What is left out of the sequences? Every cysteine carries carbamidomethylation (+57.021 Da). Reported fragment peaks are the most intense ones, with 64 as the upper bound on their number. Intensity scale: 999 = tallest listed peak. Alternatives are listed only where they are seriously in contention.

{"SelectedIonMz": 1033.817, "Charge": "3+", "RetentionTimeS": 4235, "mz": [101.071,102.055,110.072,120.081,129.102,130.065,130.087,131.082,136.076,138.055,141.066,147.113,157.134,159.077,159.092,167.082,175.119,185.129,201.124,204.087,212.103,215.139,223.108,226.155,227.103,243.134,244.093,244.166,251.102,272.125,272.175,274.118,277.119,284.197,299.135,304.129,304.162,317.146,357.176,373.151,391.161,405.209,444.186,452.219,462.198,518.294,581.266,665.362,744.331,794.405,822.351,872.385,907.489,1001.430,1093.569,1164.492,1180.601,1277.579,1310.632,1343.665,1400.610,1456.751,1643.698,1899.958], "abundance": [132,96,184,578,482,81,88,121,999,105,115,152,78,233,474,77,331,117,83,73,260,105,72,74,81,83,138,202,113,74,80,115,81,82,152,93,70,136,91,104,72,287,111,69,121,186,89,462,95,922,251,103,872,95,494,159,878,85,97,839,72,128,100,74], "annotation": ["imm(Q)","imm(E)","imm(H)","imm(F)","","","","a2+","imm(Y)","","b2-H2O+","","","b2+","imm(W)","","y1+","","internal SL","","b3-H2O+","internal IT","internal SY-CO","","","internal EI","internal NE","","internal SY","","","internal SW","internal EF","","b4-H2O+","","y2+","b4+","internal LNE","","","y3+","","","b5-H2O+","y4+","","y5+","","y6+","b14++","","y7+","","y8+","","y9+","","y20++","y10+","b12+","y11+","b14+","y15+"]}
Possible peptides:
- ASASYYEQYHSLNEIYSWIEFITER (confidence 0.99)
PTMs: none; Calculated mass: 3098.4298 Da; Share of listed intensity explained: 78%; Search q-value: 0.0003; Organism: Homo sapiens; Residues whose order the peaks leave open: A1-S2, A3-S4, Y6-H10, S11-L12, N13-E14

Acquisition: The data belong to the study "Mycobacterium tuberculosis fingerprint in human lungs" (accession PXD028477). Organisms in this study: Homo sapiens and Mycobacterium tuberculosis H37Rv. Experimental condition: material: exhaled breath condensate; extract: total protein, trypsin digest. Digestion: trypsin. The mass spectrometer was Q Exactive HF-X.